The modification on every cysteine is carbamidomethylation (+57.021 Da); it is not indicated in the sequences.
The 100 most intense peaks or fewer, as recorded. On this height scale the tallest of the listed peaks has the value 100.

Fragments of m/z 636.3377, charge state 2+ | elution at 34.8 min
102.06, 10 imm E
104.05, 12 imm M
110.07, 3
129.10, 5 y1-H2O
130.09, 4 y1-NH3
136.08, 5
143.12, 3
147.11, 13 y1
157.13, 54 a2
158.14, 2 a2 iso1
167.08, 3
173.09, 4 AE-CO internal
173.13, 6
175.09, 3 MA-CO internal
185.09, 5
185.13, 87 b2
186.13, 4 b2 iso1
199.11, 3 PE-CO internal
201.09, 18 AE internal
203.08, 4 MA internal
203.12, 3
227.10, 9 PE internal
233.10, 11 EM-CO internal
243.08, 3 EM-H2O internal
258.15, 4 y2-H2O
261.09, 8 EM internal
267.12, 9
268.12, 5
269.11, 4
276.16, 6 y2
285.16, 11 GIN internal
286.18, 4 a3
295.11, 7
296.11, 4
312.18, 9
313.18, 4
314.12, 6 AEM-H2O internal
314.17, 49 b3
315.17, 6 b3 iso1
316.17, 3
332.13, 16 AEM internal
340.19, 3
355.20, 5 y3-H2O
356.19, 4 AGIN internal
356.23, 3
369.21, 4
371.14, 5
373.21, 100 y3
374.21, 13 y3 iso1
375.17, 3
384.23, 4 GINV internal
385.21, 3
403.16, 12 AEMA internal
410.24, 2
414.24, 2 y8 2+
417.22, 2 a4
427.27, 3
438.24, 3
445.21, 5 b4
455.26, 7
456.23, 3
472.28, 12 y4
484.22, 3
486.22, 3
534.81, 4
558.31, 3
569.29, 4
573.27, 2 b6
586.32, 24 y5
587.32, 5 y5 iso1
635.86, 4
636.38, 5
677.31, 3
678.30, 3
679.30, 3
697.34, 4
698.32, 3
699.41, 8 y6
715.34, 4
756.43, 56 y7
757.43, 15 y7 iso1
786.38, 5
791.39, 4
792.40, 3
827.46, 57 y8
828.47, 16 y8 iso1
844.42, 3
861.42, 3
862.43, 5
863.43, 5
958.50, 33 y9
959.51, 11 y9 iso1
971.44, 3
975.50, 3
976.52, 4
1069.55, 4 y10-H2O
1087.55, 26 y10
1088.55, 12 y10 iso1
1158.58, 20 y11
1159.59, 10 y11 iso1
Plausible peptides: {"IAEMAGINVPEK": "99%"}
Monoisotopic mass: 1270.6591 Da | From protein: Aldehyde-alcohol dehydrogenase (adhE, A0A6L9JRQ6) | Observed mass: 1270.661 Da | Stretches of unproven order: none

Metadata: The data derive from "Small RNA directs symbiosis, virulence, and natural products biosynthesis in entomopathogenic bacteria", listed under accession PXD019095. Species sampled: Photorhabdus laumondii. Proteolysis: trypsin. Data acquired on Q Exactive.